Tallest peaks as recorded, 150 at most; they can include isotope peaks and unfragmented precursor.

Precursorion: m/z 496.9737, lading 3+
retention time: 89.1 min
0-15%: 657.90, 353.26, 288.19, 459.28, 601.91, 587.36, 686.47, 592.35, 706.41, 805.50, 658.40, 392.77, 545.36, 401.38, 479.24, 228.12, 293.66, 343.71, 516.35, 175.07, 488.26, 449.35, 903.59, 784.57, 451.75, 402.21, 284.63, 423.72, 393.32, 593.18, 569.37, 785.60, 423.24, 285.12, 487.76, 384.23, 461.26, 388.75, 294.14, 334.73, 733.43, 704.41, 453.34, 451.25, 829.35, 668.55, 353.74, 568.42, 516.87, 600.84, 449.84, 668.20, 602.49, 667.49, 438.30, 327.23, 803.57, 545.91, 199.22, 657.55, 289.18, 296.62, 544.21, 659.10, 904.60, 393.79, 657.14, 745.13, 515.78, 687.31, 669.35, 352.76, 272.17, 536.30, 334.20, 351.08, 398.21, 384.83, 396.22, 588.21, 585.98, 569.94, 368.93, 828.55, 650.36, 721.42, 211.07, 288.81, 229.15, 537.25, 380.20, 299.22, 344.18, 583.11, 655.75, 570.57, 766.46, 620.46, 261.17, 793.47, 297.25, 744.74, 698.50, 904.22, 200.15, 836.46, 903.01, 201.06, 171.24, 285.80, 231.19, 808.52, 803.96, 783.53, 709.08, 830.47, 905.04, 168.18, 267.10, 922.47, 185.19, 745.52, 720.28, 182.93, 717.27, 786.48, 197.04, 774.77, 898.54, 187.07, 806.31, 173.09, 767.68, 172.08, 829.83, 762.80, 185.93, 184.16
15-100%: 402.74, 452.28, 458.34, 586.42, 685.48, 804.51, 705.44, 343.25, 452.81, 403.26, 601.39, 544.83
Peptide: [+304.2071]-SAELVVQGLLR
P(correct): 0.99
Chemical formula: C60[13C]7H118N16[15N]2O19
Theoretical neutral mass: 1487.8996 Da
Explained intensity: 78%
Bonds covered: 8 of 10
Species: Streptomyces formicae
Neutral mass: 1487.899 Da
Annotation:
y1+: 175.07
y2+: 288.19
y3+: 401.38
y4+: 458.34
y5+: 586.42
y5++: 293.66
y6+: 685.48
y6++: 343.25
y7+: 784.57
y7++: 392.77
y8++: 449.35
b3+: 592.35
b4+: 705.44
b4++: 353.26
b5+: 804.51
b5++: 402.74
b6+: 903.59
b6++: 452.28
b7++: 516.35
b8++: 544.83
b9++: 601.39
b10++: 657.90
y5-NH3+: 569.37
y4+ isotope: 459.28
y5+ isotope: 587.36
b3+ isotope: 593.18
y6+ isotope: 686.47
b4+ isotope: 706.41
y7+ isotope: 785.60
b5+ isotope: 805.50

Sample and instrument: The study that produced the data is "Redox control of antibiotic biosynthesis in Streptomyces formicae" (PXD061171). The sample was taken from Streptomyces formicae. Digestion was done with trypsin. MS instrument: Orbitrap Eclipse | fragmentation: CID. Low-resolution MS/MS; allow 0.5 m/z on fragment masses.